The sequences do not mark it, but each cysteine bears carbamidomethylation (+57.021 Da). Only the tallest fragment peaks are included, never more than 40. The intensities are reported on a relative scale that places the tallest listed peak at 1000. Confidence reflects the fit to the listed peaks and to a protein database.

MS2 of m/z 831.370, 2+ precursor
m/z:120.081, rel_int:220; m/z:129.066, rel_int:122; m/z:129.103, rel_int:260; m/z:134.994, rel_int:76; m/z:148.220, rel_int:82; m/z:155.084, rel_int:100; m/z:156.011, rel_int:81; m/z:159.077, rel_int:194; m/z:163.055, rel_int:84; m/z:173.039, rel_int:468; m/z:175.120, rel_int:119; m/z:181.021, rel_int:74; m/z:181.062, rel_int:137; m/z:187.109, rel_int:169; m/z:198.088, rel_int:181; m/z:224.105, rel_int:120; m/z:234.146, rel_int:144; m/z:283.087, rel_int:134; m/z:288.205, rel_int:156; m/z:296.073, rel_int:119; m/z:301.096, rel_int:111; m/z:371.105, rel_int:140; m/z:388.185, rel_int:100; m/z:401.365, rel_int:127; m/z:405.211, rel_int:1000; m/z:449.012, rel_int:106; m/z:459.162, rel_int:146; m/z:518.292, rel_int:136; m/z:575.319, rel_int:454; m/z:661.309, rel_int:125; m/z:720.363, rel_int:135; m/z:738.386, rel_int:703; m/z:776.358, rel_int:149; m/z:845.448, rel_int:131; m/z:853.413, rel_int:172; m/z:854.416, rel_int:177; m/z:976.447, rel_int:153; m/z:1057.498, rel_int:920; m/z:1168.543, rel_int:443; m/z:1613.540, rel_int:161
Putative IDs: {"ASCSAQGFDYGLGNSK": 0.99}
Modifications: only the fixed ones
Chemical formula: C69H104N20O26S
Monoisotopic mass: 1660.7151 Da
Share of listed intensity explained: 62%
Cleavages seen: 8 of 15
Protein's organism: Homo sapiens
Observed mass: 1660.725 Da
Peak identities:
m/z 120.081: Imm-F
m/z 129.103: y1-H2O
m/z 159.077: b2
m/z 234.146: y2
m/z 301.096: b3-H2O
m/z 388.185: y4-NH3
m/z 405.211: y4
m/z 459.162: b5-H2O
m/z 518.292: y5
m/z 575.319: y6
m/z 720.363: y7-H2O
m/z 738.386: y7
m/z 853.413: y8
m/z 854.416: y8 M+1
m/z 1057.498: y10
m/z 1168.543: y11-NH3

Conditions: Derived from Homo sapiens. Frag. method: HCD.